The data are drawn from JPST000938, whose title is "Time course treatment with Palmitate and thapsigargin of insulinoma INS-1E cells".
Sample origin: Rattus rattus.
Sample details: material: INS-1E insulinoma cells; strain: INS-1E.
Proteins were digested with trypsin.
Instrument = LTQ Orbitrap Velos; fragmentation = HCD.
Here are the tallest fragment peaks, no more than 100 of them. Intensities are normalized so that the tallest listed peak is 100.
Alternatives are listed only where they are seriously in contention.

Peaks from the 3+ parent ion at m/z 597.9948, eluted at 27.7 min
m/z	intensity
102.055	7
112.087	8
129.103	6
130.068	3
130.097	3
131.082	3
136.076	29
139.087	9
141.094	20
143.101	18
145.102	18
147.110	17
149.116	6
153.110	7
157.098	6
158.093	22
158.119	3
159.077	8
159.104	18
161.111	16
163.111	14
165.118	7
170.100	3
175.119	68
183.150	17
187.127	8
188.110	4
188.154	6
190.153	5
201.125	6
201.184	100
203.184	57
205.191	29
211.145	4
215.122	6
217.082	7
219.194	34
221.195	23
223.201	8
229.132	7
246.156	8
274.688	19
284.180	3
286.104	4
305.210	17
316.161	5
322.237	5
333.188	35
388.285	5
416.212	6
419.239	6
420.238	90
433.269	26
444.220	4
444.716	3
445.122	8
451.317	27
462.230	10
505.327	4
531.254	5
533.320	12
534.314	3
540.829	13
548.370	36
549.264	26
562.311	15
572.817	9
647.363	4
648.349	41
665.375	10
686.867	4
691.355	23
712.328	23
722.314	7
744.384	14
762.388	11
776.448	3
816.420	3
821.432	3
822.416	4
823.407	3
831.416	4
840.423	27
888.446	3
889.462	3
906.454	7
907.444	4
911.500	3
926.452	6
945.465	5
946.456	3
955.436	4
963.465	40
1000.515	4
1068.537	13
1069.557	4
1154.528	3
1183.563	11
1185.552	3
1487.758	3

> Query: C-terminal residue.
Residue: arginine (R).

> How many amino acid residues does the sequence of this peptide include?
Length: 10 residues.

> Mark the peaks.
[(102.055, "imm(E)"), (112.087, "imm(R-NH3)"), (136.076, "imm(Y)"), (158.093, "y1-NH3"), (175.119, "y1"), (229.132, "y2-NH3"), (246.156, "y2"), (305.210, "tag ion"), (316.161, "y3-NH3"), (333.188, "y3"), (420.238, "b1"), (444.220, "y4-H2O"), (462.230, "y4"), (505.327, "a2"), (531.254, "y5-H2O"), (533.320, "b2"), (534.314, "b2 isotope"), (540.829, "b4++"), (549.264, "y5"), (572.817, "y7++"), (648.349, "b3"), (686.867, "y9++"), (712.328, "y6")]

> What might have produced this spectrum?
(itraq8)-DLDK(itraq8)YSESAR
Conf.: almost certain, 99%

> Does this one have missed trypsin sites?
1 altogether: after K4.

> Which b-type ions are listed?
b1, b2, b3 and b4.